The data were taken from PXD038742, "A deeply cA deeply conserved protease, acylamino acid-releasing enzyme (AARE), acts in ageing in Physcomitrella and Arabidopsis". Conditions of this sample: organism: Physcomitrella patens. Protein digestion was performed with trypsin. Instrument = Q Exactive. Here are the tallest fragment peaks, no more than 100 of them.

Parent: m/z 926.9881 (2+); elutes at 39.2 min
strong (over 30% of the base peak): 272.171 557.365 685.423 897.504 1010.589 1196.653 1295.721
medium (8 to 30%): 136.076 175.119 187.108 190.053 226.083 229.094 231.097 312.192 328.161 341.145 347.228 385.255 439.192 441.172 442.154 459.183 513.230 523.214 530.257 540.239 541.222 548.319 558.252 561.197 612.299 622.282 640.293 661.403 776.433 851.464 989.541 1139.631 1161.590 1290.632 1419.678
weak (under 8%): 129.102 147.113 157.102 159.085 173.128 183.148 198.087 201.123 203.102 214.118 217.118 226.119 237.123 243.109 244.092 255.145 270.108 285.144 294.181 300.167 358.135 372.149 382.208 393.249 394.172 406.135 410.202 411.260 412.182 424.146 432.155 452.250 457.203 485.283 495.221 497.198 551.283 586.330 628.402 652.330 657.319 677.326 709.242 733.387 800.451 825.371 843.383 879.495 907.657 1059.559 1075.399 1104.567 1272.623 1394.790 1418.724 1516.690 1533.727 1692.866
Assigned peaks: y1-H2O = 129.102 | y1 = 147.113 | int(TV-CO) = 173.128 | int(TV) = 201.123 | a2 = 203.102 | int(NV) = 214.118 | int(EGG-H2O) = 226.083 | int(GAP) = 226.119 | int(GGN) = 229.094 | b2 = 231.097 | int(EGG) = 244.092 | b3-H2O = 270.108 | int(PIT-H2O) = 294.181 | int(PIT) = 312.192 | int(GGNV) = 328.161 | int(PDGA) = 341.145 | y3 = 347.228 | int(EGGN) = 358.135 | int(PITV) = 411.260 | b5-H2O = 441.172 | b5-NH3 = 442.154 | b5 = 459.183 | a6 = 530.257 | b6-H2O = 540.239 | b6-NH3 = 541.222 | int(PDGAPI) = 551.283 | y5 = 557.365 | b6 = 558.252 | y6 = 628.402 | b7-NH3 = 640.293 | b7 = 657.319 | y7 = 685.423 | y8 = 800.451 | b9-H2O = 825.371 | b9 = 843.383 | y9-H2O = 879.495 | y9 = 897.504 | y10 = 1010.589 | y11 = 1139.631 | y12 = 1196.653 | y13 = 1295.721 | y14 = 1394.790
Proposed peptides:
  TEGGNVVGELPDGAPITVK (99%)
Mods: none; Molecular formula: C80H133N21O29; Calculated monoisotopic mass: 1851.9578 Da; Mass error: +2.1 ppm